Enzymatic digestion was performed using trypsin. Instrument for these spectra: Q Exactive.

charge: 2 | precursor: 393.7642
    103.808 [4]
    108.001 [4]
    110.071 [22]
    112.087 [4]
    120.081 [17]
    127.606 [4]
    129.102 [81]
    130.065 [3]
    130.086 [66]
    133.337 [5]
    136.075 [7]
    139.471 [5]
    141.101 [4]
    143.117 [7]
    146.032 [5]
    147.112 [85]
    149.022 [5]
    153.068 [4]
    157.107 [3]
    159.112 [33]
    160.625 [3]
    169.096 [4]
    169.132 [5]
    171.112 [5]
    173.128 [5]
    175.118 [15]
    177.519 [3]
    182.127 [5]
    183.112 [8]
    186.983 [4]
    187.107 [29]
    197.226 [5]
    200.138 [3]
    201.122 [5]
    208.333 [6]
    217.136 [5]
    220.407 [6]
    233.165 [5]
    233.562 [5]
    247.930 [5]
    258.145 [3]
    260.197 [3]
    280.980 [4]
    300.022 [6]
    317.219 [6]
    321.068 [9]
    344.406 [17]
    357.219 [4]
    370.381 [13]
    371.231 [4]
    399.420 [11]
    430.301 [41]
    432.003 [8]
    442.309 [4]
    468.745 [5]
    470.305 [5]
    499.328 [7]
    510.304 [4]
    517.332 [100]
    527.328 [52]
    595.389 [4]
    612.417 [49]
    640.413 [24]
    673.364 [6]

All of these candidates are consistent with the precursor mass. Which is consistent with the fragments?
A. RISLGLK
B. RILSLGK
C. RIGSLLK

A, RISLGLK. b and y ions matched in the spectrum: 9 for A, 5 for B and 5 for C.

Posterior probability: 0.99
Matched peaks:
| m/z | ion |
|---|---|
| 517.33 | y5+ |
| 147.11 | y1+ |
| 129.10 | y1-H2O+ |
| 130.09 | y1-NH3+ |
| 527.33 | b5+ |
| 612.42 | a6+ |
| 430.30 | y4+ |
| 640.41 | b6+ |
| 183.11 | int(IS-H2O) |
| 499.33 | y5-H2O+ |
| 143.12 | int(LG-CO) |
| 317.22 | y3+ |
| 171.11 | int(LG) |
| 173.13 | int(IS-CO) |
| 201.12 | int(IS) |
| 470.31 | b4+ |
| 112.09 | immonium R-NH3 |
| 510.30 | b5-NH3+ |
| 442.31 | a4+ |
| 357.22 | b3+ |
| 258.15 | int(SLG) |
| 260.20 | y2+ |